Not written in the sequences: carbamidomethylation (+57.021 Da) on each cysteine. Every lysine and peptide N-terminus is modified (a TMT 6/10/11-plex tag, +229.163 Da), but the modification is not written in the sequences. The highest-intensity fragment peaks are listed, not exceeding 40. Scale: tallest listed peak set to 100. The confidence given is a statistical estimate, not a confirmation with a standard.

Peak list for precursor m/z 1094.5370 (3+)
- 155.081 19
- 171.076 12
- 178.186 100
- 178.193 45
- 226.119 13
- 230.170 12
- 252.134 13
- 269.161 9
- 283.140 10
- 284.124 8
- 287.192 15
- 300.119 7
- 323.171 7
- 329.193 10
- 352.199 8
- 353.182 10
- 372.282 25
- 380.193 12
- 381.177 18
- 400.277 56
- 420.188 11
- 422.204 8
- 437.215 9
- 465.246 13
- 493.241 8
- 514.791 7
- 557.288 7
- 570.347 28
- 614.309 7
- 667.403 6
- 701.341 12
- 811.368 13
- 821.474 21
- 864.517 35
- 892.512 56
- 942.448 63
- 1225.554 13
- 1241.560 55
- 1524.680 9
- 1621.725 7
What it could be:
1. GLP[Oxidation]GPPGAPGPQGFQGPPGEP[Oxidation]GEP[Oxidation]GASGPMGPR | unlikely
Peak annotations:
- y10, 942.448
- b2, 400.277
- b8, 892.512
- y13, 1241.560
- a8, 864.517
- b4, 570.347
- a2, 372.282
- b7, 821.474
- internal GP, 155.081
- internal PPGE, 381.177
- b1, 287.192
- internal GPP, 252.134
- y17(2+), 811.368
- internal PQ, 226.119
- y7, 701.341
- internal P[Oxidation]G, 171.076
- cleaved tag, 230.170
- internal PGPQ, 380.193
- y3, 329.193
- internal GPQ, 283.140
- y16, 1524.680
- internal PGPQG, 437.215
- internal P[Oxidation]GPPGA, 493.241
- internal PGE, 284.124
- internal P[Oxidation]GPPG, 422.204
- internal PPGA, 323.171
- y5, 557.288
- internal GEP[Oxidation], 300.119
- y6, 614.309
- y17, 1621.725
- b5, 667.403

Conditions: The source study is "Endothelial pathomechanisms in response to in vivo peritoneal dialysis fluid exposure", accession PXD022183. Origin (species): Homo sapiens. The digestion used trypsin. Tandem mass spectra were obtained on Q Exactive by means of HCD fragmentation.